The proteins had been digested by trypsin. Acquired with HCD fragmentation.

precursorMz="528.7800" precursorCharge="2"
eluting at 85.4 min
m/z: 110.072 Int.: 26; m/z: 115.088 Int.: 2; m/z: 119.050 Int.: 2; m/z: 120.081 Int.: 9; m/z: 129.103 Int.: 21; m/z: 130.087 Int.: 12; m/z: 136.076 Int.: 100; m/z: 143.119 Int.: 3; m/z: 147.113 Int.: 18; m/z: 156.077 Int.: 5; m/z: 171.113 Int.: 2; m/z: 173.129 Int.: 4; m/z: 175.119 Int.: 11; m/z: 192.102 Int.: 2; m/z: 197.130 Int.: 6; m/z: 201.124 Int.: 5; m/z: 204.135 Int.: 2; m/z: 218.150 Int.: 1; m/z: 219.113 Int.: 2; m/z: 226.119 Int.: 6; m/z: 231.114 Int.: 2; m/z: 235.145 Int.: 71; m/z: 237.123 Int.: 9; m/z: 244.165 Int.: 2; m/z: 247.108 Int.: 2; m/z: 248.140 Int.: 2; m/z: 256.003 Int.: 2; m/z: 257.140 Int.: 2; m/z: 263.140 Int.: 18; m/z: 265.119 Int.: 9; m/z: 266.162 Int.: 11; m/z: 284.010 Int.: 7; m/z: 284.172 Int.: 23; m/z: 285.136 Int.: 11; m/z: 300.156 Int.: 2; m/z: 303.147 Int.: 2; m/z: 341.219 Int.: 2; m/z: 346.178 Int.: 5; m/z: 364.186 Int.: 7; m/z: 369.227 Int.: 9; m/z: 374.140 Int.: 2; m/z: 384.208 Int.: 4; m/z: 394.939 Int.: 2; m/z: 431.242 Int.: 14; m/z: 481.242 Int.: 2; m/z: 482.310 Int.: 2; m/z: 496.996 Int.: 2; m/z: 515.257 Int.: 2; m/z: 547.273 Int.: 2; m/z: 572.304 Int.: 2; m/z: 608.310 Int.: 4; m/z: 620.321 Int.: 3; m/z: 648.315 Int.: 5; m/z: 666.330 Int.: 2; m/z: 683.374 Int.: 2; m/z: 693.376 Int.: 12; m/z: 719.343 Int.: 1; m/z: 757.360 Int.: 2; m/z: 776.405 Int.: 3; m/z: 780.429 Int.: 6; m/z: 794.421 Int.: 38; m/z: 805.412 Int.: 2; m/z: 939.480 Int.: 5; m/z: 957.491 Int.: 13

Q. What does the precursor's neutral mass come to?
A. From (m/z − 1.00728) × 2 we get 1055.545 Da.

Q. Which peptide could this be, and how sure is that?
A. VYTYVFHK, very high

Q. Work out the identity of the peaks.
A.
imm H: 110.072
imm F: 120.081
y1-H2O: 129.103
y1-NH3: 130.087
imm Y: 136.076
y1: 147.113
a2: 235.145
internal YT-CO: 237.123
internal YT-H2O: 247.108
internal FH-CO: 257.140
b2: 263.140
internal YT: 265.119
y2-H2O: 266.162
y2: 284.172
internal FH: 285.136
b3-H2O: 346.178
b3: 364.186
y3: 431.242
b5-H2O: 608.310
y5: 693.376
y6-H2O: 776.405
y6: 794.421
y7-H2O: 939.480
y7: 957.491

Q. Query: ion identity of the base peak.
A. m/z 136.076 is labelled imm Y, which refers to the immonium ion of tyrosine.

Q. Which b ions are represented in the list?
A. b2 and b3.